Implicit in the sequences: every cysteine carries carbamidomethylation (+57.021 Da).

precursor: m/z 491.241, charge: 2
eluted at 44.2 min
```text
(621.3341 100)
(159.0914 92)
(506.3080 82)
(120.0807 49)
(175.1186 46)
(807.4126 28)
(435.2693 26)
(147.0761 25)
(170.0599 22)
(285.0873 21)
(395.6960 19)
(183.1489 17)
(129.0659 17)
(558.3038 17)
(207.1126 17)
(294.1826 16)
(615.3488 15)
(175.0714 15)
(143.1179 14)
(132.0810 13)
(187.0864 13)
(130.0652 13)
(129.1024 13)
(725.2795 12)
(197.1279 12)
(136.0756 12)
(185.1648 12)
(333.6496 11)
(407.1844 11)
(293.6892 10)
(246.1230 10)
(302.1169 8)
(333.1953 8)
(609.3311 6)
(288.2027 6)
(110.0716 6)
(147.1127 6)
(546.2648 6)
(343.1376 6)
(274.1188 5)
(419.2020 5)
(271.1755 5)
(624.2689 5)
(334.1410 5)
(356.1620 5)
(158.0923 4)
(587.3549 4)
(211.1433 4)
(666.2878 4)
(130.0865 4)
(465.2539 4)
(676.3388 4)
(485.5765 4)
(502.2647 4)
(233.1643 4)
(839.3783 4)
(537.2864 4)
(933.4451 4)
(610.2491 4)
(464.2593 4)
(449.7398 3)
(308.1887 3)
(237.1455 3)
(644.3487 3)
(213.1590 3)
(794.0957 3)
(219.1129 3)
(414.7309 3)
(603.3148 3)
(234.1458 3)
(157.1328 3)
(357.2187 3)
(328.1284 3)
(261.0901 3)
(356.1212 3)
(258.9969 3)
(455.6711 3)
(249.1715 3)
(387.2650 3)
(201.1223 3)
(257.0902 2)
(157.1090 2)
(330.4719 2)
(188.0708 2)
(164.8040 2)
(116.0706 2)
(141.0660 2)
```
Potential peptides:
- SSWDAFIR: firm, 99%
Protein match: F-box/LRR-repeat protein 3 (FBXL3, Q9UKT7)
Location: 275-282
Species: Homo sapiens
Observed mass: 980.467 Da
Order not fixed by the main ion series: none
Fragment assignments:
* 621.3341 = y(5)
* 159.0914 = imm W
* 506.3080 = y(4)
* 120.0807 = imm F
* 175.1186 = y(1)
* 807.4126 = y(6)
* 435.2693 = y(3)
* 147.0761 = a(2)
* 395.6960 = y(6)-NH3++
* 175.0714 = b(2)
* 246.1230 = SW-CO internal
* 288.2027 = y(2)
* 343.1376 = b(3)-H2O
* 274.1188 = SW internal
* 271.1755 = y(2)-NH3
* 334.1410 = DAF internal
* 158.0923 = y(1)-NH3
* 219.1129 = AF internal
* 157.1090 = y(1)-H2O

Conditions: Sample origin: Homo sapiens. Peptides were produced with trypsin as the protease. MS/MS fragmentation: HCD.